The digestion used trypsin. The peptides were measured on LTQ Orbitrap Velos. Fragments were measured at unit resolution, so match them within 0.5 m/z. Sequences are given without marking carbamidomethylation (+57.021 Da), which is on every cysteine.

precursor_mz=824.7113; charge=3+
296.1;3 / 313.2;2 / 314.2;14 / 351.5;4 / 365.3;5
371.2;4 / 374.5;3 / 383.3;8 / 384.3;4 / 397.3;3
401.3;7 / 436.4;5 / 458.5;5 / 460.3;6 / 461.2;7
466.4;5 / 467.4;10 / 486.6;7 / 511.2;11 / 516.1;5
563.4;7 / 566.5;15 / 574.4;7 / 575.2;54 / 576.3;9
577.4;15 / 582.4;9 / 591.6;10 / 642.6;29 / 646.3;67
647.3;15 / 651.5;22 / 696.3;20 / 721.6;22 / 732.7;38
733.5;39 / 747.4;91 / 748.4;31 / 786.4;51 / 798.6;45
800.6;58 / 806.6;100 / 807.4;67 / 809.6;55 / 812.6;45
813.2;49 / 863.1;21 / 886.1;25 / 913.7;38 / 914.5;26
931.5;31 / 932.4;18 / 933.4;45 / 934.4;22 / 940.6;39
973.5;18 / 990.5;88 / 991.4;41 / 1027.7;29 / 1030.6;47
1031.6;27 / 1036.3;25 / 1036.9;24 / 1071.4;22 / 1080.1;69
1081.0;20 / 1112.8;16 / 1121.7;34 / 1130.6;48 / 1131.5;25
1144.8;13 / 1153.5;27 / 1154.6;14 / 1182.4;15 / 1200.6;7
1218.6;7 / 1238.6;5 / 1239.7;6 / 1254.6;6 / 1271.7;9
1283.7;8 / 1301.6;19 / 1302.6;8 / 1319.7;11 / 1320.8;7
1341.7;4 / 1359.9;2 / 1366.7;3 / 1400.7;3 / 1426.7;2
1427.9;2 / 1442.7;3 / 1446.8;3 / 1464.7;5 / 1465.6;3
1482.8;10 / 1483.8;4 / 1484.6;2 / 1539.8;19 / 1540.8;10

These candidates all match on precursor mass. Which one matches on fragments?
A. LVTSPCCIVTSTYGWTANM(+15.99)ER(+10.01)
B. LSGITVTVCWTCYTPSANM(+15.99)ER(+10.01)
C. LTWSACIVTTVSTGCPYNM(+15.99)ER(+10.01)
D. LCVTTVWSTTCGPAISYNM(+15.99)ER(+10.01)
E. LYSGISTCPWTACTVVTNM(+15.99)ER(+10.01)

Selected: A, LVTSPCCIVTSTYGWTANM(+15.99)ER(+10.01).

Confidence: high, 99%
Assigned peaks: 314.2 -> y2; 461.2 -> y3; 575.2 -> y4; 646.3 -> y5; 747.4 -> y6; 933.4 -> y7; 467.4 -> y7(2+); 990.5 -> y8; 1153.5 -> y9; 577.4 -> y9(2+); 1254.6 -> y10; 1341.7 -> y11; 1442.7 -> y12; 1036.9 -> y17(2+); 1130.6 -> y19(2+); 401.3 -> b4; 931.5 -> b8; 1030.6 -> b9; 566.5 -> b10(2+); 1218.6 -> b11; 1319.7 -> b12; 1482.8 -> b13; 1539.8 -> b14; 1144.8 -> b20(2+); 1027.7 -> y17-H2O(2+); 383.3 -> b4-H2O; 1200.6 -> b11-H2O; 1301.6 -> b12-H2O; 651.5 -> b12-H2O(2+); 1464.7 -> b13-H2O; 940.6 -> b17-H2O(2+); 1080.1 -> y18(2+) or b19(2+); 576.3 -> y4+i; 647.3 -> y5+i; 748.4 -> y6+i; 932.4 -> b8+i; 934.4 -> y7+i; 991.4 -> y8+i; 1031.6 -> b9+i; 1154.6 -> y9+i; 1302.6 -> b12-H2O+i; 1320.8 -> b12+i; 1465.6 -> b13-H2O+i; 1483.8 -> b13+i; 1540.8 -> b14+i